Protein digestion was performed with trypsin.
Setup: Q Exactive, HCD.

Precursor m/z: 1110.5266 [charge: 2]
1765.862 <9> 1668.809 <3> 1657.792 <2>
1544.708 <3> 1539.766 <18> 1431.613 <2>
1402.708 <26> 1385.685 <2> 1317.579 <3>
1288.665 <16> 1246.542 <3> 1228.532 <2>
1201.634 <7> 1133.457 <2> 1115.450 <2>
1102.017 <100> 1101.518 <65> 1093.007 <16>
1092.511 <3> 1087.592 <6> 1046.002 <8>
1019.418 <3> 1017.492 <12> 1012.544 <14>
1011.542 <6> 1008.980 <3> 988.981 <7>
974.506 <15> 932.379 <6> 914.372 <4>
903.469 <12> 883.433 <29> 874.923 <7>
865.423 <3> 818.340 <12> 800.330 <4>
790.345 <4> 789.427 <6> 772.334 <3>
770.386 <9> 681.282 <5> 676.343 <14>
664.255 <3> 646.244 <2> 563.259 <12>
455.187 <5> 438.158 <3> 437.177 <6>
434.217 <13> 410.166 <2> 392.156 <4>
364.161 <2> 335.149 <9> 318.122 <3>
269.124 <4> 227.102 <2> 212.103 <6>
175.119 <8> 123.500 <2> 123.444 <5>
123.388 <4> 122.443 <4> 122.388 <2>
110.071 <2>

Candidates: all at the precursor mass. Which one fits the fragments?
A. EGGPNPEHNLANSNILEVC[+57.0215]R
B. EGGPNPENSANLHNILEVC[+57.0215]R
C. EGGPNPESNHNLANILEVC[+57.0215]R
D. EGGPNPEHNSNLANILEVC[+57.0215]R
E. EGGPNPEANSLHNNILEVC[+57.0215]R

Option D, EGGPNPEHNSNLANILEVC[+57.0215]R. Matched fragment ions of the b and y series: 25 for A, 21 for B, 27 for C, 31 for D and 21 for E.

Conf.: secure, 99%
Ion assignments: 175.119 [y1] | 335.149 [y2] | 434.217 [y3] | 563.259 [y4] | 676.343 [y5] | 789.427 [y6] | 903.469 [y7] | 974.506 [y8] | 1087.592 [y9] | 1201.634 [y10] | 1288.665 [y11] | 1402.708 [y12] | 1539.766 [y13] | 770.386 [y13++] | 1668.809 [y14] | 1765.862 [y15] | 883.433 [y15++] | 988.981 [y17++] | 1017.492 [y18++] | 1046.002 [y19++] | 455.187 [b5] | 681.282 [b7] | 818.340 [b8] | 932.379 [b9] | 1019.418 [b10] | 1133.457 [b11] | 1246.542 [b12] | 1317.579 [b13] | 1431.613 [b14] | 1544.708 [b15] | 1657.792 [b16] | 318.122 [y2-NH3] | 1385.685 [y12-NH3] | 874.923 [y15-NH3++] | 1008.980 [y18-NH3++] | 437.177 [b5-H2O] | 438.158 [b5-NH3] | 664.255 [b7-NH3] | 800.330 [b8-H2O] | 914.372 [b9-H2O] | 1115.450 [b11-H2O] | 1228.532 [b12-H2O] | 790.345 [a8] | 1101.518 [precursor-H2O++] | 1102.017 [precursor-NH3++] | 212.103 [PN internal] | 227.102 [PE internal] | 269.124 [GPN internal] | 364.161 [PEH internal] | 110.071 [imm(H)]